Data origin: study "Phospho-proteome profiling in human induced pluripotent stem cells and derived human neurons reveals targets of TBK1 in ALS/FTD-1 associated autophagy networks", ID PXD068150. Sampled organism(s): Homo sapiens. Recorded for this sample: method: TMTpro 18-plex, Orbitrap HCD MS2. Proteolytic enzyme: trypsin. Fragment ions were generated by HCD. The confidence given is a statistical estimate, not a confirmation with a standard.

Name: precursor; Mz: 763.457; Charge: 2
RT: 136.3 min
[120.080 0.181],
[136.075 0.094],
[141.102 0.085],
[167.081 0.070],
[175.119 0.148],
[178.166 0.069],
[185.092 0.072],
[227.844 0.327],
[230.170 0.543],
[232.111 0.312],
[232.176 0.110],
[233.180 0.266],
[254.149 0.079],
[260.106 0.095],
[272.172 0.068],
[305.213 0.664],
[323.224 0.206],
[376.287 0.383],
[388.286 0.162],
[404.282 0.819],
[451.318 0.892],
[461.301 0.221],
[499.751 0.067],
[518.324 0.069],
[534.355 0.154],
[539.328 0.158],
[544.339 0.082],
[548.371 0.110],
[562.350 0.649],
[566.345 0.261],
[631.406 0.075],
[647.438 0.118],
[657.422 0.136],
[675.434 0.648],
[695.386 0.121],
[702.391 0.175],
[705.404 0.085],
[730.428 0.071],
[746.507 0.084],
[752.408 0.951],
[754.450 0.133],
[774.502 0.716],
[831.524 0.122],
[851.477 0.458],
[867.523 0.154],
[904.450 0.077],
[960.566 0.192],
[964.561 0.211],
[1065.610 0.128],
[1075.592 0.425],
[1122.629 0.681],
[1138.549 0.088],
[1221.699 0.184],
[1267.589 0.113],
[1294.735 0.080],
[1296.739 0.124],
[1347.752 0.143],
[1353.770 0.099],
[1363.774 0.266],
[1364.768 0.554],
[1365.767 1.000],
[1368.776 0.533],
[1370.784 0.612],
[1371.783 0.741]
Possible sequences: {"[TMTpro]-VGTLVGEDK[TMTpro]": "99%"}
PTMs: a TMTpro tag on the N-terminus and a TMTpro tag on K9 | Chemical formula: C55[13C]14H118N12[15N]4O21 | Bonds covered: 8 of 8 | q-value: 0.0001 | From protein: NADH dehydrogenase [ubiquinone] 1 alpha subcomplex subunit 12 (NDUFA12, Q9UI09) | Protein positions: 35-43 | Observed mass: 1524.899 Da | Stretches of unproven order: none
What each peak is:
752.408  y4
451.318  y1
404.282  b1
774.502  b5
1122.629  y8
305.213  tag ion
562.350  b3
675.434  b4
851.477  y5
1075.592  b8
376.287  a1
566.345  y2
461.301  b2
964.561  y6
960.566  b7
534.355  a3
657.422  b4-H2O
754.450  prec-H2O^2
1065.610  y7
831.524  b6
695.386  y3
647.438  a4
746.507  a5
544.339  b3-H2O